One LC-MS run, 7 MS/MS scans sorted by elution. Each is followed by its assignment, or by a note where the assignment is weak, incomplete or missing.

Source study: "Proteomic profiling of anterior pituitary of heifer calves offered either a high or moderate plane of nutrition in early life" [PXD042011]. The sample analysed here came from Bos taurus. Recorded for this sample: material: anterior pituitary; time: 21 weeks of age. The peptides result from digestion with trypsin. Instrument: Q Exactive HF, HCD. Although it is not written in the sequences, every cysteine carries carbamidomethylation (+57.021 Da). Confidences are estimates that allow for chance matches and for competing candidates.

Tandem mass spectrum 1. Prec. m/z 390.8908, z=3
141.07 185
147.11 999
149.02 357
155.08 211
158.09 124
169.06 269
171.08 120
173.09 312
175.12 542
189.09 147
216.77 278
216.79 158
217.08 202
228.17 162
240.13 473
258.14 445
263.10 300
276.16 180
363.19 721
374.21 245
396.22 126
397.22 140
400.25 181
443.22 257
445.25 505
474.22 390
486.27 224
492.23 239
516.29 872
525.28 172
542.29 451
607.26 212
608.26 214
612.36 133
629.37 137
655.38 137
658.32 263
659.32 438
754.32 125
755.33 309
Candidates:
  KAQDVLAAQAR, probability 99%
Molecular formula: C49H87N17O16; Backbone bonds with an ion: 7 of 10; Organism: Bos taurus
Fragment ions: y1 = 175.12; y3 = 374.21; y4 = 445.25; y5 = 516.29; y6 = 629.37; y9++ = 486.27; b4 = 443.22; b5 = 542.29; b6 = 655.38; y1-NH3 = 158.09

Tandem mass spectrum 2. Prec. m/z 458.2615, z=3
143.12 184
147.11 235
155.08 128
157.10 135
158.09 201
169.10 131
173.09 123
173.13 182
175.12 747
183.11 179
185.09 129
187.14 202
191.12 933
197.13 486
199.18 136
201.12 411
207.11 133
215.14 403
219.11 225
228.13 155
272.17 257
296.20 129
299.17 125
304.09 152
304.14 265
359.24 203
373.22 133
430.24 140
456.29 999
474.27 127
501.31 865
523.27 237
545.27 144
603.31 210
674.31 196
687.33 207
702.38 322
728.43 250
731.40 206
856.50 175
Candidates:
  AFQAVQNLPTRK, probability 90%
Molecular formula: C61H101N19O17; Backbone bonds with an ion: 4 of 11; Organism: Bos taurus
Fragment ions: y1 = 147.11; y4 = 501.31; y7 = 856.50; b2 = 219.11; a2 = 191.12; internal-QAV = 299.17

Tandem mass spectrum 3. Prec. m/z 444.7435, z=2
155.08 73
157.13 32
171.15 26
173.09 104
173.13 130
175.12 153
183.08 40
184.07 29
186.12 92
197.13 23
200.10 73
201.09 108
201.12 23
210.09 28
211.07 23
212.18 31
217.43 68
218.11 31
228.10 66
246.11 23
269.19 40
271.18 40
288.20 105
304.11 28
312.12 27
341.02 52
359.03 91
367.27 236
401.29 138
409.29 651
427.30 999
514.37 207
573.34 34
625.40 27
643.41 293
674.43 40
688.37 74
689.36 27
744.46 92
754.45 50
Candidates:
  SLDGDLIR, probability 85%
  SLDGDLLR, probability 15%
Leucine and isoleucine cannot be told apart here.
Molecular formula: C37H65N11O14; Backbone bonds with an ion: 5 of 7
Fragment ions for the leading candidate: y1 = 175.12; y2 = 288.20; y3 = 401.29; y5 = 573.34; y6 = 688.37; b2 = 201.12; y2-NH3 = 271.18; a2 = 173.13

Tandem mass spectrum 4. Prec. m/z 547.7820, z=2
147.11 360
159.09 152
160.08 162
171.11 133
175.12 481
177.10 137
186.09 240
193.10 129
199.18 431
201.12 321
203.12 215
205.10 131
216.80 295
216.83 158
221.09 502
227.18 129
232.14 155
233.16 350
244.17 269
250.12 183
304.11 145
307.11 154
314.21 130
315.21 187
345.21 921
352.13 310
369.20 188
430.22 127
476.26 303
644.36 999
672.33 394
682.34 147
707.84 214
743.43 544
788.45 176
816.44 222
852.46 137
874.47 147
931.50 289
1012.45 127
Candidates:
  YGMVGLEPTK, probability 99%
Molecular formula: C49H79N11O15S; Backbone bonds with an ion: 6 of 9; Organism: Bos taurus
Fragment ions: y1 = 147.11; y3 = 345.21; y6 = 644.36; y7 = 743.43; y8 = 874.47; y9 = 931.50; b2 = 221.09; b3 = 352.13; a2 = 193.10

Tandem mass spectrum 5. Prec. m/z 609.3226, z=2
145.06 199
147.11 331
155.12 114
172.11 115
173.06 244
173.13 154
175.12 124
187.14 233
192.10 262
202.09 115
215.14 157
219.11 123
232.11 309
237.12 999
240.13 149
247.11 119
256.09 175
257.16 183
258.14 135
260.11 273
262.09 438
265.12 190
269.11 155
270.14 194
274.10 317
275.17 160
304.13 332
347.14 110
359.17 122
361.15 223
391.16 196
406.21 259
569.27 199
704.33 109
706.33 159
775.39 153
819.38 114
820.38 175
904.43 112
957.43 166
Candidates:
  LSLEESEAALR, probability 90%
Molecular formula: C51H88N14O20; Backbone bonds with an ion: 3 of 10; Organism: Bos taurus
Fragment ions: y1 = 175.12; y7 = 775.39; y8 = 904.43; a2 = 173.13

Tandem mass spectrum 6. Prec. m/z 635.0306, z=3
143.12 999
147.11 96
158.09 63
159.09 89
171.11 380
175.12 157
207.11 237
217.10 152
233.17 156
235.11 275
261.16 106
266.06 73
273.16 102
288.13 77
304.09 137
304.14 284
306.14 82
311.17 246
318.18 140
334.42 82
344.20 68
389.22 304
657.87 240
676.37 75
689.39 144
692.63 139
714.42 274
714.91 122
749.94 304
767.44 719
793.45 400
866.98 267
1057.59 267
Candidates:
  GLFSAITRPTAVNSLISR, probability 90%
Molecular formula: C84H143N25O25; Backbone bonds with an ion: 8 of 17; Organism: Bos taurus
Fragment ions: y1 = 175.12; y6 = 689.39; y10 = 1057.59; y12++ = 657.87; y13++ = 714.42; y14++ = 749.94; y15++ = 793.45; y16++ = 866.98; b2 = 171.11; b3 = 318.18; y1-NH3 = 158.09; a2 = 143.12; internal-FS-CO = 207.11; internal-FS-H2O = 217.10; internal-LF-CO = 233.17; internal-FS = 235.11; internal-LF = 261.16; internal-FSA-H2O = 288.13; internal-FSA = 306.14

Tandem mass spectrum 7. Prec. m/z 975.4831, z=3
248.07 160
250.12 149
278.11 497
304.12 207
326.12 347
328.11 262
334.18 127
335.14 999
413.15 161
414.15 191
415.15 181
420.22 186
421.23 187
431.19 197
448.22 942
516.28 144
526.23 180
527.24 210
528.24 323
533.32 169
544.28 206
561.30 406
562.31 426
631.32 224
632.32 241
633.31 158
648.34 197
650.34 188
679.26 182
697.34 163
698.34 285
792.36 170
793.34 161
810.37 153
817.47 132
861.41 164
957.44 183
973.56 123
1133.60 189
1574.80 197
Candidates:
  GPDQDIEFIYTAPSSAVCGVSLDIGGKK, probability 60%
Fragment ions: y8 = 817.47; y10 = 973.56; y11 = 1133.60; y16 = 1574.80